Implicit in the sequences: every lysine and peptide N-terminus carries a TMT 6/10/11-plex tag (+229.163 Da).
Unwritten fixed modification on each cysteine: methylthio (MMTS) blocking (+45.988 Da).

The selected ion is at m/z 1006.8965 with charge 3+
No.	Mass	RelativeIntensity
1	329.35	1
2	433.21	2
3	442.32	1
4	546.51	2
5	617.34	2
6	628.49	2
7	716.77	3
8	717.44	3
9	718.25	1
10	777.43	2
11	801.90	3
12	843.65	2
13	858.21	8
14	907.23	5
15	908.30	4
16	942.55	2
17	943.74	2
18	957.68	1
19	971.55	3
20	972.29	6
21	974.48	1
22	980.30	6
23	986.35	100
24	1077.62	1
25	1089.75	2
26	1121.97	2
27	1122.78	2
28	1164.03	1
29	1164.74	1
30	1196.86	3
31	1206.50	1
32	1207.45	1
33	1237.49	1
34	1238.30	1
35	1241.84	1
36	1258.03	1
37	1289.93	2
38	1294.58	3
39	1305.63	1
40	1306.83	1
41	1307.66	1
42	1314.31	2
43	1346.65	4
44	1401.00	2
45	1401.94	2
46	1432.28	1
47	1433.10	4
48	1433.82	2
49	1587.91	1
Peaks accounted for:
m/z 546.51: y3
m/z 907.23: b13++
m/z 971.55: b14++
Peptide candidates: {"VLSVCPSNKPAIVEAGGM(ox)QALGK": 0.99}
Chemical formula: C123[13C]12H231N30[15N]3O37S3
Mass error: -0.3 ppm
Explained intensity: 5%
Bonds covered: 3 of 22
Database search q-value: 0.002
Taxon: Homo sapiens

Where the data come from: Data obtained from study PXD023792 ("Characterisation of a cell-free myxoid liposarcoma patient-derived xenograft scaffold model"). The sample originates from Homo sapiens. Digestion protease: trypsin. Instrument: Orbitrap Fusion; fragmentation: CID. Fragment m/z values are accurate only to about 0.5.